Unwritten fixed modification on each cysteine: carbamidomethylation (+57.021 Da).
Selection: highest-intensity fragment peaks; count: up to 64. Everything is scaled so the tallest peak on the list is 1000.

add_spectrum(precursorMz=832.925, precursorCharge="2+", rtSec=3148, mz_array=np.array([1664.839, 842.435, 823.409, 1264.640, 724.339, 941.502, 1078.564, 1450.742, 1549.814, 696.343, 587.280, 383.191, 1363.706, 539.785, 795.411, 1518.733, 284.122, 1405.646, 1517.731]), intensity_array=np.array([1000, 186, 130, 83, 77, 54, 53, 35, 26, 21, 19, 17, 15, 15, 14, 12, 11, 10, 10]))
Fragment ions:
ion	m/z
y7	842.435
y8	941.502
y9	1078.564
y9^2	539.785
y10	1264.640
y11	1363.706
y12	1450.742
y13	1549.814
b5	587.280
b6	724.339
b7	823.409
b12	1405.646
b13	1518.733
b3-18	284.122
b4-18	383.191
a6	696.343
a7	795.411
precursor	1664.839
Putative peptide: DVSVWHVPNNEQLK
Est. probability: 0.99
Runners-up: none in contention
Theoretical neutral mass: 1663.8318 Da; Share of listed intensity explained: 99%; Backbone bonds with an ion: 9 of 13; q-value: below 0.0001; Neutral mass: 1663.835 Da; Residues the ladder does not order: P8-Q12

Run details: The peptides come from proteins digested with trypsin. Instrument of acquisition: timsTOF Pro.